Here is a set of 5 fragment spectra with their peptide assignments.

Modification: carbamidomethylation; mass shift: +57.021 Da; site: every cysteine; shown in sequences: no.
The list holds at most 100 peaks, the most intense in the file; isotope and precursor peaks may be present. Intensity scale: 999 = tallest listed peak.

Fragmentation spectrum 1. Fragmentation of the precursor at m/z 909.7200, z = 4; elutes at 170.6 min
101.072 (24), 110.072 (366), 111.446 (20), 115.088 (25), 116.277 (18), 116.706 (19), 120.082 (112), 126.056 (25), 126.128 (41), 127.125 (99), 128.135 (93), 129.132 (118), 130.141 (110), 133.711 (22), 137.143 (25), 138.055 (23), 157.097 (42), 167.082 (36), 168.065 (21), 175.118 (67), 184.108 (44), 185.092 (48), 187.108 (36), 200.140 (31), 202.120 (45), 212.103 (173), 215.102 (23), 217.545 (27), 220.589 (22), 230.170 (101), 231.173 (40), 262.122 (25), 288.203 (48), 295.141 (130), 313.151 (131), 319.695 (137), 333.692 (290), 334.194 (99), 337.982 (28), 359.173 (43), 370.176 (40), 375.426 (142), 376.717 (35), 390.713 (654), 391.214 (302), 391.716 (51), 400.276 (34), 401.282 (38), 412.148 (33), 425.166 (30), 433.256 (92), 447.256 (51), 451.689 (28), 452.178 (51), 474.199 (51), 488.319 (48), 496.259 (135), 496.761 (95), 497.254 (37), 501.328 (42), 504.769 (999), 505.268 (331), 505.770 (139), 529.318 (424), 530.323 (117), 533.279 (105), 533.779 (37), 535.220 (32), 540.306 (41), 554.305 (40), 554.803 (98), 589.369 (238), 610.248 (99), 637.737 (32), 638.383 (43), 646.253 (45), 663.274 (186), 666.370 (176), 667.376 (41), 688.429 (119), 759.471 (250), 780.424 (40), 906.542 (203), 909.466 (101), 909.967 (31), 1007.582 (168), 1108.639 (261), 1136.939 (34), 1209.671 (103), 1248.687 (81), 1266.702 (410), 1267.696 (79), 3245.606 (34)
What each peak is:
m/z 101.072: Q immonium
m/z 120.082: F immonium
m/z 175.118: y1
m/z 288.203: y2
m/z 295.141: internal PSQ-H2O
m/z 313.151: internal PSQ
m/z 359.173: internal TWA
m/z 401.282: y3
m/z 488.319: y4
m/z 496.259: b11+++
m/z 589.369: y5
m/z 666.370: b5
m/z 667.376: b5 iso1
m/z 688.429: y6
m/z 759.471: y7
m/z 906.542: y8
m/z 1007.582: y9
m/z 1108.639: y10
m/z 1209.671: y11
m/z 1248.687: y12-H2O
m/z 1266.702: y12
m/z 1267.696: y12 iso1
Candidate: [Acetyl]-QELPREKYLTWASRQEPSQGTTTFAVTSILR [0.90]

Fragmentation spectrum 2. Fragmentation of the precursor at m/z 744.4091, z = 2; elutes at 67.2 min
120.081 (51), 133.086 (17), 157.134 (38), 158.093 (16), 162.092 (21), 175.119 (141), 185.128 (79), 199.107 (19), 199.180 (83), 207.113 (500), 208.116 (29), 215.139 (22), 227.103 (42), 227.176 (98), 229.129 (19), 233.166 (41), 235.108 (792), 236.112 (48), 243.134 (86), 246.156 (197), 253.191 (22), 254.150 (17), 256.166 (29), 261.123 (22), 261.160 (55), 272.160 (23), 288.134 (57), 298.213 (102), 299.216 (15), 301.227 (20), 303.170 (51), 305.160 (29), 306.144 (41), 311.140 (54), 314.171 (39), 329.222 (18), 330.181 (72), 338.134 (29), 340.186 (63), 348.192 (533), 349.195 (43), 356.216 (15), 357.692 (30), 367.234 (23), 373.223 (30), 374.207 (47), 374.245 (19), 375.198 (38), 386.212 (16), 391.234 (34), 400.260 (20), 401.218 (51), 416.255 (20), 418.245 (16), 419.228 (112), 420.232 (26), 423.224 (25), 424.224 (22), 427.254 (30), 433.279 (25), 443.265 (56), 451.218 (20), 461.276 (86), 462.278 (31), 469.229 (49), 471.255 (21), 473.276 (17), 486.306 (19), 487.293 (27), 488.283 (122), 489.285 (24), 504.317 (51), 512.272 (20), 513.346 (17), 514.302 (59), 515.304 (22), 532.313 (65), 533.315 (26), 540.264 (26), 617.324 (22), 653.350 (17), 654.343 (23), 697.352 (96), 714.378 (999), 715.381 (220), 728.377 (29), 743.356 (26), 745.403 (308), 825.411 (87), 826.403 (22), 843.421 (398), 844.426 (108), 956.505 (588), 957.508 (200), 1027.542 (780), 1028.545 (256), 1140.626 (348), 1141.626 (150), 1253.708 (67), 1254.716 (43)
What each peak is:
m/z 120.081: F immonium
m/z 157.134: internal LA-CO
m/z 158.093: y1-NH3
m/z 175.119: y1
m/z 185.128: internal LA
m/z 199.107: internal EP-CO
m/z 199.180: internal LL-CO
m/z 207.113: a2
m/z 208.116: a2 iso1
m/z 215.139: internal LE-CO
m/z 227.103: internal EP
m/z 227.176: internal LL
m/z 229.129: y2-NH3
m/z 233.166: internal FL-CO
m/z 235.108: b2
m/z 236.112: b2 iso1
m/z 243.134: internal LE
m/z 246.156: y2
m/z 261.160: internal FL
m/z 298.213: internal LLA
m/z 299.216: internal LLA iso1
m/z 314.171: internal ALE
m/z 330.181: b3-H2O
m/z 340.186: internal LEP
m/z 348.192: b3
m/z 349.195: b3 iso1
m/z 357.692: y6++
m/z 374.245: internal FLL
m/z 375.198: y3
m/z 427.254: internal LALE
m/z 433.279: a4
m/z 443.265: b4-H2O
m/z 461.276: b4
m/z 462.278: b4 iso1
m/z 469.229: internal LEPE
m/z 471.255: y4-NH3
m/z 488.283: y4
m/z 489.285: y4 iso1
m/z 504.317: a5
m/z 514.302: b5-H2O
m/z 515.304: b5-H2O iso1
m/z 532.313: b5
m/z 533.315: b5 iso1
m/z 540.264: internal PELEA
m/z 617.324: y5
m/z 697.352: y6-NH3
m/z 714.378: y6
m/z 715.381: y6 iso1
m/z 825.411: y7-H2O
m/z 843.421: y7
m/z 844.426: y7 iso1
m/z 956.505: y8
m/z 957.508: y8 iso1
m/z 1027.542: y9
m/z 1028.545: y9 iso1
m/z 1140.626: y10
m/z 1141.626: y10 iso1
m/z 1253.708: y11
m/z 1254.716: y11 iso1
Candidate: SFLLALEPELEAR [0.99]

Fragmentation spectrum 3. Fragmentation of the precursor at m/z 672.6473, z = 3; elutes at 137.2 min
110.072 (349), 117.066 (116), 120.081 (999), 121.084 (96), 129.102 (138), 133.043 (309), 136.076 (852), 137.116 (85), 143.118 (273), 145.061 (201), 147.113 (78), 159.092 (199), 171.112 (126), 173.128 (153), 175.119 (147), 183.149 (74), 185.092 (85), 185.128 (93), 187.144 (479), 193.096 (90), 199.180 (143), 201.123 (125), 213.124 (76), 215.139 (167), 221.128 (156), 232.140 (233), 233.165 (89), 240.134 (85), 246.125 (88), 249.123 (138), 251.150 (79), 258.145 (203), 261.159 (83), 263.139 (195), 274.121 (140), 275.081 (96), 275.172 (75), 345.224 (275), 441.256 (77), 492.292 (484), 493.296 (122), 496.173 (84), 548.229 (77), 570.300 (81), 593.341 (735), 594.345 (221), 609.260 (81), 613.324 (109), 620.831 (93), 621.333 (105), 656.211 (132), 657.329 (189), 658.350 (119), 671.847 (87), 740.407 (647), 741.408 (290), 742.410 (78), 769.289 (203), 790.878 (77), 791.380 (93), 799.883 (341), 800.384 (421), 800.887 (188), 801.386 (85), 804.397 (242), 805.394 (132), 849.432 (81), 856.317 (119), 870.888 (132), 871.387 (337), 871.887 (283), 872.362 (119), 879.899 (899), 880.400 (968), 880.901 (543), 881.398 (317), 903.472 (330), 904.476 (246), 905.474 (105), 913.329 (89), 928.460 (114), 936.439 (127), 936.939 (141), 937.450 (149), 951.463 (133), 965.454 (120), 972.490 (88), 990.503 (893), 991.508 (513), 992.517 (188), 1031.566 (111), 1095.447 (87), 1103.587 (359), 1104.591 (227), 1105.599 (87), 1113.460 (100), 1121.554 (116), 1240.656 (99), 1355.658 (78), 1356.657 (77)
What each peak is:
m/z 110.072: H immonium
m/z 117.066: a2
m/z 120.081: F immonium
m/z 121.084: F immonium iso1
m/z 133.043: C(cam) immonium
m/z 136.076: Y immonium
m/z 143.118: internal GL-CO
m/z 145.061: b2
m/z 171.112: internal GL
m/z 173.128: internal LS-CO
m/z 175.119: y1
m/z 201.123: internal LS
m/z 221.128: internal FT-CO
m/z 232.140: y2
m/z 233.165: internal FI-CO
m/z 240.134: b3-H2O
m/z 246.125: internal LC-CO
m/z 249.123: internal FT
m/z 251.150: internal HL
m/z 258.145: b3
m/z 261.159: internal FI
m/z 274.121: internal LC
m/z 275.081: internal CN
m/z 345.224: y3
m/z 492.292: y4
m/z 493.296: y4 iso1
m/z 548.229: b10-H2O++
m/z 593.341: y5
m/z 594.345: y5 iso1
m/z 620.831: y10++
m/z 621.333: y10++ iso1
m/z 740.407: y6
m/z 741.408: y6 iso1
m/z 742.410: y6 iso2
m/z 790.878: y13-H2O++
m/z 791.380: y13-H2O++ iso1
m/z 799.883: y13++
m/z 800.384: y13++ iso1
m/z 800.887: y13++ iso2
m/z 801.386: y13++ iso3
m/z 870.888: y14-H2O++
m/z 871.387: y14-NH3++
m/z 871.887: y14-NH3++ iso1
m/z 879.899: y14++
m/z 880.400: y14++ iso1
m/z 880.901: y14++ iso2
m/z 881.398: y14++ iso3
m/z 903.472: y7
m/z 904.476: y7 iso1
m/z 905.474: y7 iso2
m/z 936.439: y15++
m/z 936.939: y15++ iso1
m/z 972.490: y8-H2O
m/z 990.503: y8
m/z 991.508: y8 iso1
m/z 992.517: y8 iso2
m/z 1095.447: b10-H2O
m/z 1103.587: y9
m/z 1104.591: y9 iso1
m/z 1105.599: y9 iso2
m/z 1113.460: b10
m/z 1240.656: y10
Candidate: SGLCNEDHLSYFTFIGR [0.99]

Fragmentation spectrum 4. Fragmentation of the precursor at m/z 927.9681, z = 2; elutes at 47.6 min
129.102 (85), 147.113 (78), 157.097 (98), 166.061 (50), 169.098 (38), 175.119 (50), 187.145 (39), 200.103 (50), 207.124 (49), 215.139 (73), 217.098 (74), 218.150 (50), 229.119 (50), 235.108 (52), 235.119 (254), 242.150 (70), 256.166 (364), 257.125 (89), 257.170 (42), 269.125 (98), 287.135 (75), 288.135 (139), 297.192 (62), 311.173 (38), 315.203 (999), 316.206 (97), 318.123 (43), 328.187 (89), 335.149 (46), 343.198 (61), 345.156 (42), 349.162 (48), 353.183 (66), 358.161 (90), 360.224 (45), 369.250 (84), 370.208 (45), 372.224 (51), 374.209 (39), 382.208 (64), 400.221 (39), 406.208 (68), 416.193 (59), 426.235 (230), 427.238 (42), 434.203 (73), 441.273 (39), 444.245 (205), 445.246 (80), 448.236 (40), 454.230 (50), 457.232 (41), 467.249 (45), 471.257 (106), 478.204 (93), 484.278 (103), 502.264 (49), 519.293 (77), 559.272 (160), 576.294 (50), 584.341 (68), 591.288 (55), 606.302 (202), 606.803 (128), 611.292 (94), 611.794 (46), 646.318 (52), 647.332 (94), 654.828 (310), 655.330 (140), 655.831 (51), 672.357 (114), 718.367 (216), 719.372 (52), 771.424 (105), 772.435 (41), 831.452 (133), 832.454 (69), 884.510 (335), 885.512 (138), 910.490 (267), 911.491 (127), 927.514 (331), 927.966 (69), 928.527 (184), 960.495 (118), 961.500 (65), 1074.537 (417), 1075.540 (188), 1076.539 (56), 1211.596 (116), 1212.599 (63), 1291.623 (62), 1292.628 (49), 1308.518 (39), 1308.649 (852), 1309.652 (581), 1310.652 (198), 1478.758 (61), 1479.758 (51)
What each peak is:
m/z 175.119: y1
m/z 200.103: internal AAG
m/z 217.098: b2-H2O
m/z 235.108: b2
m/z 242.150: internal AGL
m/z 256.166: internal IAA
m/z 257.170: internal IAA iso1
m/z 287.135: internal SAAG
m/z 288.135: b3-H2O
m/z 318.123: y2-NH3
m/z 335.149: y2
m/z 349.162: internal PHN
m/z 406.208: a5
m/z 416.193: b5-H2O
m/z 434.203: b5
m/z 448.236: y3
m/z 478.204: internal PHNE
m/z 559.272: y4-NH3
m/z 576.294: y4
m/z 591.288: internal PHNEI
m/z 606.302: y10++
m/z 606.803: y10++ iso1
m/z 646.318: y11-NH3++
m/z 647.332: y5
m/z 654.828: y11++
m/z 655.330: y11++ iso1
m/z 655.831: y11++ iso2
m/z 718.367: y6
m/z 719.372: y6 iso1
m/z 831.452: y7
m/z 832.454: y7 iso1
m/z 927.966: parent++
m/z 960.495: y8
m/z 961.500: y8 iso1
m/z 1074.537: y9
m/z 1075.540: y9 iso1
m/z 1076.539: y9 iso2
m/z 1211.596: y10
m/z 1212.599: y10 iso1
m/z 1291.623: y11-NH3
m/z 1292.628: y11-NH3 iso1
m/z 1308.649: y11
m/z 1309.652: y11 iso1
m/z 1310.652: y11 iso2
m/z 1478.758: y13
m/z 1479.758: y13 iso1
Candidate: FSAAGLPHNEIAAQICR [0.99]

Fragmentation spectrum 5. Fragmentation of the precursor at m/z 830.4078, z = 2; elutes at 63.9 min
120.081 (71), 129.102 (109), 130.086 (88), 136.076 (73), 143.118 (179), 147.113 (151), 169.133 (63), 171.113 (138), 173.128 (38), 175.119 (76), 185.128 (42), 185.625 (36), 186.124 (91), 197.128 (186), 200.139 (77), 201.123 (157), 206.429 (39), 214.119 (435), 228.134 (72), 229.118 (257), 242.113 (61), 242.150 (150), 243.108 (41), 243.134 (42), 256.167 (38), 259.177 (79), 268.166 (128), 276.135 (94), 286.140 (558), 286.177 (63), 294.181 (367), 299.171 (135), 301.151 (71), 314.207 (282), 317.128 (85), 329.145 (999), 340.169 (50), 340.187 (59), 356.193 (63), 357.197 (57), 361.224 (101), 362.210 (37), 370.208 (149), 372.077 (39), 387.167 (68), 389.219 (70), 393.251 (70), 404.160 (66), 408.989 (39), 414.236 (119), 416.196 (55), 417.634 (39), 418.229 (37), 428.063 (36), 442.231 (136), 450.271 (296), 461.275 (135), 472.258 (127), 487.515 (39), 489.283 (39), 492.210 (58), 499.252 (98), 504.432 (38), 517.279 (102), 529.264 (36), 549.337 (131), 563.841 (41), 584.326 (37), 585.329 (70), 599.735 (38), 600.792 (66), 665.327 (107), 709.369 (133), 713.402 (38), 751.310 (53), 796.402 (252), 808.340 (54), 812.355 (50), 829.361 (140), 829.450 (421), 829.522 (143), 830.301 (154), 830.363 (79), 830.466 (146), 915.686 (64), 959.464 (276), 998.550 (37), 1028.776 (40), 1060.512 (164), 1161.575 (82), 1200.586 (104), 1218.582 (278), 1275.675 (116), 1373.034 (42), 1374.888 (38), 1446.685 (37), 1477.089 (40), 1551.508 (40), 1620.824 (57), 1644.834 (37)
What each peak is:
m/z 120.081: F immonium
m/z 129.102: y1-H2O
m/z 130.086: y1-NH3
m/z 136.076: Y immonium
m/z 143.118: internal LG-CO
m/z 147.113: y1
m/z 171.113: internal LG
m/z 186.124: a2
m/z 201.123: internal ID-CO
m/z 214.119: b2
m/z 229.118: internal ID
m/z 256.167: internal VGV
m/z 286.140: internal DLG
m/z 294.181: y2
m/z 301.151: a3
m/z 317.128: internal CVG
m/z 329.145: b3
m/z 393.251: y3
m/z 404.160: internal SCVG
m/z 414.236: a4
m/z 416.196: internal CVGV
m/z 442.231: b4
m/z 450.271: y4
m/z 499.252: b5
m/z 549.337: y5
m/z 600.792: y11-H2O++
m/z 709.369: y6
m/z 796.402: y7
m/z 959.464: y8
m/z 1060.512: y9
m/z 1218.582: y11
m/z 1446.685: y13
Candidate: [Carbamyl]-GIDLGTTYSCVGVFK [0.99]

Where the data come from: Species: Homo sapiens. Precursors were fragmented using HCD.